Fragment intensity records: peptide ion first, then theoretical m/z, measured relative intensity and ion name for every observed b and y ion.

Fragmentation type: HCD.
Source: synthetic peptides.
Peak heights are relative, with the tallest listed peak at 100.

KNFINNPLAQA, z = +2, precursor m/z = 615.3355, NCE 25
218.114 100 y2
243.145 4 b2
289.151 45 y3
366.195 23 b6(2+)
390.214 7 b3
402.235 2 y4
414.722 67 b7(2+)
471.264 47 b8(2+)
499.287 38 y5
503.298 18 b4
506.782 42 b9(2+)
570.812 18 b10(2+)
613.330 7 y6
617.341 9 b5
727.373 4 y7
731.383 75 b6
828.436 3 b7
840.457 2 y8
941.520 67 b8
987.526 1 y9
1012.557 100 b9
1140.616 1 b10

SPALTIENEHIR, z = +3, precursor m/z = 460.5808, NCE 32
175.119 32 y1
185.092 39 b2
213.135 5 y3(2+)
256.129 31 b3
277.656 2 y4(2+)
288.203 20 y2
334.677 5 y5(2+)
369.213 6 b4
399.199 12 y6(2+)
425.262 26 y3
455.741 24 y7(2+)
470.261 4 b5
506.265 34 y8(2+)
554.305 22 y4
562.807 16 y9(2+)
598.325 12 y10(2+)
603.312 3 b11(2+)
668.347 48 y5
797.390 100 y6
910.474 41 y7
1011.522 40 y8
1124.606 3 y9

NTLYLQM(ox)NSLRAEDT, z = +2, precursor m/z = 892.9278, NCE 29
120.066 5 y1
216.098 100 b2
235.092 12 y2
329.182 100 b3
435.172 3 y4
492.245 43 b4
590.767 5 y10(2+)
591.273 37 y5
605.329 10 b5
647.309 5 y11(2+)
675.845 2 b11(2+)
704.357 15 y6
711.364 2 b12(2+)
728.840 4 y12(2+)
733.388 3 b6
785.383 4 y13(2+)
791.389 21 y7
880.423 3 b7
905.432 33 y8
1052.468 38 y9
1081.498 2 b9
1180.526 52 y10
1194.582 3 b10
1293.610 56 y11
1350.683 9 b11
1421.721 3 b12
1456.674 40 y12
1569.758 8 y13

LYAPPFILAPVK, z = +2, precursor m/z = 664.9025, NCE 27
147.113 2 y1
246.181 1 y2
277.155 29 b2
343.234 3 y3
348.192 10 b3
414.271 3 y4
442.784 6 y8(2+)
445.245 1 b4
491.310 100 y9(2+)
526.829 7 y10(2+)
608.360 1 y11(2+)
640.439 1 y6
689.366 1 b6
787.508 2 y7
802.450 1 b7
884.560 17 y8
915.534 1 b8
981.613 32 y9
986.571 1 b9
1052.650 21 y10
1215.714 2 y11

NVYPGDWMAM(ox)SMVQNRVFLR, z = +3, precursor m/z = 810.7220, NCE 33
175.119 18 y1
214.119 73 b2
288.203 1 y2
377.182 32 b3
435.271 2 y3
534.340 1 y4
625.345 2 y10(2+)
698.863 2 y11(2+)
734.382 20 y12(2+)
799.902 18 y13(2+)
892.941 28 y14(2+)
950.455 9 y15(2+)
978.966 23 y16(2+)
1027.492 100 y17(2+)
1109.024 24 y18(2+)

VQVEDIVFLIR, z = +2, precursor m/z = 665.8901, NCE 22
175.119 8 y1
228.134 100 b2
288.203 7 y2
327.203 24 b3
401.287 7 y3
456.245 7 b4
502.792 1 y8(2+)
548.355 15 y4
552.327 3 y9(2+)
571.272 4 b5
616.356 10 y10(2+)
647.424 16 y5
684.356 7 b6
760.508 6 y6
783.425 5 b7
875.535 12 y7
930.493 2 b8
1004.578 26 y8
1043.577 2 b9
1103.646 60 y9
1156.661 2 b10
1231.704 1 y10

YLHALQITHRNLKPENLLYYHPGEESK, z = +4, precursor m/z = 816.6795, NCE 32
147.113 16 y1
234.145 20 y2
243.129 15 b4(2+)
277.155 8 b2
363.187 6 y3
392.185 9 y7(2+)
414.214 48 b3
473.717 6 y8(2+)
485.251 37 b4
549.251 11 y5
555.249 6 y9(2+)
598.335 7 b5
646.304 100 y6
668.333 4 y11(2+)
681.381 10 b17(3+)
719.076 8 b18(3+)
725.354 4 y12(2+)
726.393 8 b6
775.398 5 y19(3+)
783.363 27 y7
794.957 13 b13(2+)
838.402 12 y14(2+)
873.471 4 b21(3+)
889.461 6 y22(3+)
927.156 6 y23(3+)
940.525 14 b8
946.427 19 y8
950.835 15 y24(3+)
996.521 14 y25(3+)
1021.568 8 b17(2+)
1109.490 32 y9
1222.574 15 y10

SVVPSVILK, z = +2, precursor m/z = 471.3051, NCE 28
147.113 2 y1
187.108 63 b2
260.197 3 y2
286.176 9 b3
328.721 24 y6(2+)
373.281 4 y3
378.255 11 y7(2+)
383.229 1 b4
472.349 2 y4
559.381 5 y5
656.434 100 y6
755.503 39 y7

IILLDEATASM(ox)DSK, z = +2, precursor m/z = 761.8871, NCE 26
147.113 3 y1
227.175 100 b2
234.145 7 y2
340.259 77 b3
349.172 5 y3
453.344 10 b4
496.207 7 y4
568.370 7 b5
583.239 27 y5
592.261 3 y11(2+)
648.803 19 y12(2+)
654.276 24 y6
697.413 5 b6
705.345 4 y13(2+)
755.324 41 y7
768.450 5 b7
826.361 38 y8
869.498 1 b8
940.535 1 b9
955.404 30 y9
1070.431 92 y10
1183.515 61 y11
1296.599 67 y12
1409.683 2 y13

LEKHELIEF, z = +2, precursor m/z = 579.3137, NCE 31
166.086 100 y1
243.134 30 b2
295.129 10 y2
375.711 27 b6(2+)
432.253 22 b7(2+)
496.774 25 b8(2+)
508.288 17 b4
637.330 35 b5
750.414 79 b6
863.499 51 b7
915.493 13 y7
992.541 15 b8